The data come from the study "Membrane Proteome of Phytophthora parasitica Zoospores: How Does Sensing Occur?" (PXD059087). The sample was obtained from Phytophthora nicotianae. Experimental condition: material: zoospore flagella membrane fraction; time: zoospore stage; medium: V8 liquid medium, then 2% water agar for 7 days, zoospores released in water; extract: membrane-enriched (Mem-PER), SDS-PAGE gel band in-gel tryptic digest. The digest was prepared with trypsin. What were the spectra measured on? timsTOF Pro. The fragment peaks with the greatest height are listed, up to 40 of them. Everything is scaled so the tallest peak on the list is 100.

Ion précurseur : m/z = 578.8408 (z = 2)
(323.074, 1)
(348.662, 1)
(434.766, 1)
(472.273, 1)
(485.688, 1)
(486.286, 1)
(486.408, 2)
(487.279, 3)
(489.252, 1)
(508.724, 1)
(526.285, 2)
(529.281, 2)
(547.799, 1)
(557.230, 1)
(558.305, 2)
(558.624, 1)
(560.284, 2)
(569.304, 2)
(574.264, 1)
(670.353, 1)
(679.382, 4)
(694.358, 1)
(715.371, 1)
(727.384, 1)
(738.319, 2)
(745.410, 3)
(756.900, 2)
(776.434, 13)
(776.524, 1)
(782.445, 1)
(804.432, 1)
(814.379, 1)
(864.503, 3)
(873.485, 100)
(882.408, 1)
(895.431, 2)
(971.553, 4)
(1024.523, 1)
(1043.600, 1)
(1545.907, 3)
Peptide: LAVPPFNTIGK, probability 90%
Modified residues: none; Molecular formula: C55H89N13O14; Calculated mass: 1155.6652 Da; Mass error: +1.6 ppm; Precursor neutral mass: 1155.667 Da; Residues whose order the peaks leave open: A2-V3, F6-K11
Peak labels: 670.35 = PPFNTI internal | 679.38 = y6 | 776.43 = y7 | 873.49 = y8 | 1043.60 = y10